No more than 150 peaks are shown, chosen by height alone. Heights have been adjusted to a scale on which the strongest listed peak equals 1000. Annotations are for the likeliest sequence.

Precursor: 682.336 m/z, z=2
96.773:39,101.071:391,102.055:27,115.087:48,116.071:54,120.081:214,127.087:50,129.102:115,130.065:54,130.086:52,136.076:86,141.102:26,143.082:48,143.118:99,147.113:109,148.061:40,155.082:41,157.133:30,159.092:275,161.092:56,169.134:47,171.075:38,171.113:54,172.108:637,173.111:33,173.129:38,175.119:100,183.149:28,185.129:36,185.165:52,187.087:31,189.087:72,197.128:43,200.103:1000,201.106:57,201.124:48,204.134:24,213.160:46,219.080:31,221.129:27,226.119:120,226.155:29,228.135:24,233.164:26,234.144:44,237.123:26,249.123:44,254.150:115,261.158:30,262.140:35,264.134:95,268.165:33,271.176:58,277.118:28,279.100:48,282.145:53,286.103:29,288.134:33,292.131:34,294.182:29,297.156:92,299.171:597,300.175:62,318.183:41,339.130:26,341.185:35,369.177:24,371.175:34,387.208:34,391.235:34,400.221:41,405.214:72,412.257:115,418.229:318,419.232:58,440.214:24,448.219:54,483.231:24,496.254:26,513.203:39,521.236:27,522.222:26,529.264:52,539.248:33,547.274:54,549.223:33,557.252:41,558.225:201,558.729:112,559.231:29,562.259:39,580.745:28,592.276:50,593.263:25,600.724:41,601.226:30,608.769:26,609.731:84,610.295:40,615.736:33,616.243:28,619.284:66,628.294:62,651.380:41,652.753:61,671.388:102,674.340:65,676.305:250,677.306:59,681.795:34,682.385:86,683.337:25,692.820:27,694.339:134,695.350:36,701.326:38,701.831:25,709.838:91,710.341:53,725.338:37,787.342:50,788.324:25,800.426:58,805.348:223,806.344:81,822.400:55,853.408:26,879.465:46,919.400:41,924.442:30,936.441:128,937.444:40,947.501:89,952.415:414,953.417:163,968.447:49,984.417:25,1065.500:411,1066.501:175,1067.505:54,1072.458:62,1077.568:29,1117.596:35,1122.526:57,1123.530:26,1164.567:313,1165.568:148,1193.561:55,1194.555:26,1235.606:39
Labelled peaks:
147.113  y1
262.140  y2
448.219  y3
562.259  y4
619.284  y5
676.305  y6
805.348  y7
952.415  y8
1065.500  y9
1164.567  y10
1235.606  y11
200.103  b2
299.171  b3
412.257  b4
129.102  y1-H2O
130.086  y1-NH3
787.342  y7-H2O
788.324  y7-NH3
101.071  a1
172.108  a2
271.176  a3
143.118  int. AV-CO
171.113  int. AV
185.165  int. VL-CO
213.160  int. VL
233.164  int. LF-CO
249.123  int. FE-CO
261.158  int. LF
277.118  int. FE
102.055  Imm-E
120.081  Imm-F
159.092  Imm-W
173.111  a2 M+1
201.106  b2 M+1
300.175  b3 M+1
677.306  y6 M+1
953.417  y8 M+1
1066.501  y9 M+1
1067.505  y9 M+2
1165.568  y10 M+1
Candidates, best first:
1. [+57.0215]-AAVLFEGGNWDK - 85%
Formula: C62H90N16O19 | Backbone bonds with an ion: 11 of 11 | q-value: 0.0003

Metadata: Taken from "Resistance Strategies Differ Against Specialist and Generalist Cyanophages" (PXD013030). Experimental condition: organism: Synechococcus; treatment: cyanophage infection. Proteolytic enzyme: trypsin. Mass spectrometer: Q Exactive. Fragmentation method: HCD.